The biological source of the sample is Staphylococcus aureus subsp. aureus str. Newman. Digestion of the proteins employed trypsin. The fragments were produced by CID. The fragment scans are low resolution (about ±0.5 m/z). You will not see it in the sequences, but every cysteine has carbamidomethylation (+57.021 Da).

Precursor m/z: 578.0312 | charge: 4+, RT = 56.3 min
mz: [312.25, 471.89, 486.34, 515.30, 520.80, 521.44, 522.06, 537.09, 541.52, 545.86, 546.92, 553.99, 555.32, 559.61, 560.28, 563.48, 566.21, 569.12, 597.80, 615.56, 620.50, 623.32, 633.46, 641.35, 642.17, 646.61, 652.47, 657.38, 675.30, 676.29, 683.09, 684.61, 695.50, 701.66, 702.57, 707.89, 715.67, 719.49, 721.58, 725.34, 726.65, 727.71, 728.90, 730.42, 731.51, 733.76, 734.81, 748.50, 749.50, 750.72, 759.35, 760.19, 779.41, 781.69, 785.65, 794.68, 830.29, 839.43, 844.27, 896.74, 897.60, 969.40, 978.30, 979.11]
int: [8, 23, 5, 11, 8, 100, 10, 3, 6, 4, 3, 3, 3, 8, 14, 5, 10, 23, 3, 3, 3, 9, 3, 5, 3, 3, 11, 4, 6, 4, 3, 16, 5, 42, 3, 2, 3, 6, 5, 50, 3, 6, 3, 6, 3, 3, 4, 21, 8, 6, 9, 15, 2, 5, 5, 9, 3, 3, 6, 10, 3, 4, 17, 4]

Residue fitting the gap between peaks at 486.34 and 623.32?
A difference of 136.98 is observed; it matches histidine (H), residue mass 137.06.

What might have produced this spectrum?
K(+8)AFYDDNR(+10)PIEYGVHSK(+8)DE
Confidence: 99%

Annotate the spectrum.
312.25 → y5++
471.89 → y8++
486.34 → y4
521.44 → y13+++
559.61 → y14+++
623.32 → y5
633.46 → b5
641.35 → y11++
652.47 → y16+++
684.61 → b11++
701.66 → y17+++
725.34 → y18+++
748.50 → b6
749.50 → b6 iso1
779.41 → y7
794.68 → b13++
896.74 → y15++
978.30 → y16++

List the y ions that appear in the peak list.
y4, y5, y7, y8, y11, y13, y14, y15, y16, y17 and y18.